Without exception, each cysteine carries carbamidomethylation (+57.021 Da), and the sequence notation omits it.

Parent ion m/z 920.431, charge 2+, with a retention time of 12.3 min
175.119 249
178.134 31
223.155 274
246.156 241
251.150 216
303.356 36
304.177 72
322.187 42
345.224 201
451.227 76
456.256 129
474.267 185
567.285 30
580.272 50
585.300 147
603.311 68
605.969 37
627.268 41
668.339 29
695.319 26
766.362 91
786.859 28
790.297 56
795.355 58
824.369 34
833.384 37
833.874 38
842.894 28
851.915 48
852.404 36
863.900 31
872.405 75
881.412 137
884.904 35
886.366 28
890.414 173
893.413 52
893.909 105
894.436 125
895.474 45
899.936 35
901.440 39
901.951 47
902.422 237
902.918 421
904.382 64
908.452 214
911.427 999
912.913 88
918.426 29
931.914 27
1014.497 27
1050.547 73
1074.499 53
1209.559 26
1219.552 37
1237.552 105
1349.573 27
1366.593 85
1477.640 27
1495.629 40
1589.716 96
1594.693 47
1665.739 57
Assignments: 911.427 (p-H2O²⁺) | 223.155 (a(2)) | 175.119 (y(1)) | 246.156 (y(2)) | 251.150 (b(2)) | 345.224 (y(3)) | 474.267 (y(4)) | 585.300 (y(5)-H2O) | 456.256 (y(4)-H2O) | 1237.552 (b(10)) | 1589.716 (y(13)) | 766.362 (y(6)) | 1366.593 (b(11)) | 451.227 (b(4)) | 304.177 (b(3)-H2O) | 603.311 (y(5)) | 795.355 (y(13)²⁺) | 1665.739 (b(14)) | 790.297 (b(7)) | 1074.499 (b(9)) | 580.272 (b(5)) | 851.915 (y(14)²⁺) | 1594.693 (b(13)) | 322.187 (b(3)) | 1495.629 (b(12)) | 1219.552 (b(10)-H2O) | 833.384 (b(14)²⁺) | 824.369 (b(14)-H2O²⁺) | 786.859 (y(13)-NH3²⁺) | 842.894 (y(14)-H2O²⁺) | 1349.573 (b(11)-NH3) | 1477.640 (b(12)-H2O) | 1209.559 (a(10)) | 695.319 (y(11)²⁺)
Rank 1: HIAEEADRKYEEVAR, carrying an aluminium ion in place of three protons (+23.958 Da) at an undetermined site
How sure: good, 90%
Also possible: none
Observed mass: 1838.847 Da

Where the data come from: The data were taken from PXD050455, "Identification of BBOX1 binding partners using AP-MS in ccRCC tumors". Taxonomy: Homo sapiens. Experimental condition: material: cell-derived xenograft tumor; extract: HA-agarose immunoprecipitate, tryptic digest. The peptides come from proteins digested with trypsin. Spectra from Q Exactive HF, fragmentation method HCD.